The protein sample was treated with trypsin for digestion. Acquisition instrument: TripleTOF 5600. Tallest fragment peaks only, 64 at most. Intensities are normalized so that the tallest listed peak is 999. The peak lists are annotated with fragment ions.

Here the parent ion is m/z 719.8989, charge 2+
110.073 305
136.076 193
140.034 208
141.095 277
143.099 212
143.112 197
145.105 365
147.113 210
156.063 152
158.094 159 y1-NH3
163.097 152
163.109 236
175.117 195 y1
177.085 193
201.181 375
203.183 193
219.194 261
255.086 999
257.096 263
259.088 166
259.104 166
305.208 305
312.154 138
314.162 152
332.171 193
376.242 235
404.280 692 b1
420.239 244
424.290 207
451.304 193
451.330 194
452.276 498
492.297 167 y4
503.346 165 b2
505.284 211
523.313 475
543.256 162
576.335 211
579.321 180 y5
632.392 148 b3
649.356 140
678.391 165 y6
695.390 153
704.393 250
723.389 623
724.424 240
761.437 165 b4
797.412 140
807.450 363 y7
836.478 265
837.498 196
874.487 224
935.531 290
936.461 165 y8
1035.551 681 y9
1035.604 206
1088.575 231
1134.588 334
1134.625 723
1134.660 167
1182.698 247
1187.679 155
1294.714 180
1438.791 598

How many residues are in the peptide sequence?
Peptide length = 10 residues.

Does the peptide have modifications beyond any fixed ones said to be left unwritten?
Reportable modification: yes; an iTRAQ 8-plex tag on the N-terminus.

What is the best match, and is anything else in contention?
(+304.21)-VVEEVSGFLR
How sure: near certain, 99%

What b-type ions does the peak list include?
b1, b2, b3 and b4.

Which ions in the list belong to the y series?
y1, y4, y5, y6, y7, y8 and y9.

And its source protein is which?
Alpha/beta hydrolase fold-3 domain-containing protein (Ahy_A06g030031, A0A445CUY6), residues 9 to 18 (other genes whose proteins hold it: 1).